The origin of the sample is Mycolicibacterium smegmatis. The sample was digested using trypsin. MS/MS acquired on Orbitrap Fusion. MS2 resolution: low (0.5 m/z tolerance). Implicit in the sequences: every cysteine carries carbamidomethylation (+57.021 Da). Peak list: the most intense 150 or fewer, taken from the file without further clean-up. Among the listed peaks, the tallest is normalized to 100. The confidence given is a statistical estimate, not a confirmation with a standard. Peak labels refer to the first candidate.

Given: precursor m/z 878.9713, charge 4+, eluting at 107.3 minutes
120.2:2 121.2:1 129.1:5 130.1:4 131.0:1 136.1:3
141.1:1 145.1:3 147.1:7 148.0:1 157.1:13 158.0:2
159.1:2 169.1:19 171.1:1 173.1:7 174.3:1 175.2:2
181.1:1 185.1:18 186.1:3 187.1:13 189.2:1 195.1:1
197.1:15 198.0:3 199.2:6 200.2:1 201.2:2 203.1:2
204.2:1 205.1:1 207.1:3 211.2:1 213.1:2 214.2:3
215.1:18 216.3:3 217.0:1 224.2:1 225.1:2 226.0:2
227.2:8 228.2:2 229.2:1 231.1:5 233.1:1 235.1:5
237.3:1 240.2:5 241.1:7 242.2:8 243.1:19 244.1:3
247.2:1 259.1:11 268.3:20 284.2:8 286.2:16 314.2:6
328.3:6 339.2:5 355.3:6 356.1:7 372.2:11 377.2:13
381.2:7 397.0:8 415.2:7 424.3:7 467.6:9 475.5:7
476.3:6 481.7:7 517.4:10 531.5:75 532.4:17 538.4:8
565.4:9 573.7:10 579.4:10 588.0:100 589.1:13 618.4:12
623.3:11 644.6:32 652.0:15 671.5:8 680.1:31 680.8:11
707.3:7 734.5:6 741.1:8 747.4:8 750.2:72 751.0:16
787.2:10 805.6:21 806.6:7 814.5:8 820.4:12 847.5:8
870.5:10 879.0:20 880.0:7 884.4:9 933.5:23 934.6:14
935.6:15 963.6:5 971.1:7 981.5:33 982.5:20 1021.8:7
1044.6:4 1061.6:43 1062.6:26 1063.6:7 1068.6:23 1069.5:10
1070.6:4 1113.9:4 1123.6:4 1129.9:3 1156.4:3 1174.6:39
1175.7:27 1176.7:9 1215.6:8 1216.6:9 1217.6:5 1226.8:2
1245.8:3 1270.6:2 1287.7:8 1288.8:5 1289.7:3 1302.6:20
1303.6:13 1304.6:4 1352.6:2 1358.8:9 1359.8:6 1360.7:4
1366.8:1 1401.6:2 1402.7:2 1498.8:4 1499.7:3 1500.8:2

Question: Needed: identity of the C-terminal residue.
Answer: It is lysine (K).

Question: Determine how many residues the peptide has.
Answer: Residues: 31.

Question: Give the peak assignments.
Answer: b10 2+ 588.0 | b9 2+ 531.5 | y13 2+ 750.2 | b9 1061.6 | b10 1174.6 | y8 981.5 | b11 2+ 644.6 | b12 2+ 680.1 | b10 13C 1175.7 | b9 13C 1062.6 | b8 933.5 | y9 1068.6 | y8 13C 982.5 | y11 1302.6 | b2 215.1 | b2-H2O 197.1 | y11 2+ 652.0 | y16 2+ 935.6 | b8 13C 934.6 | y3 377.2 | y11 13C 1303.6 | a2 187.1 | b7 820.4 | y5 618.4 | y2-NH3 259.1 | y9 13C 1069.5 | b14 2+ 787.2 | b12 1358.8 | b8 2+ 467.6 | y7 884.4 | y10 1215.6 | b11 1287.7 | y14 2+ 814.5 | y6 747.4 | y1 147.1 | y17 2+ 971.1 | b6 707.3 | b12 13C 1359.8 | b3 328.3 | b11 13C 1288.8 | y8-H2O 963.6 | y1-H2O 129.1 | b9-NH3 1044.6 | y13 1498.8 | y13 13C 1499.7 | imm(F) 120.2

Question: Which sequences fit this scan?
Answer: DVIQNHLLQLLALTALEEPVSFSPHELQTEK - 99%

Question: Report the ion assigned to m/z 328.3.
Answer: That peak, m/z 328.3, is b3: the first 3 residues (DVI), charge 1+.

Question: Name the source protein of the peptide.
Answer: Glucose-6-phosphate 1-dehydrogenase (zwf, I7G198), residues 265 to 295.

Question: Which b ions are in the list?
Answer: b2, b3, b6, b7, b8, b9, b10, b11, b12 and b14.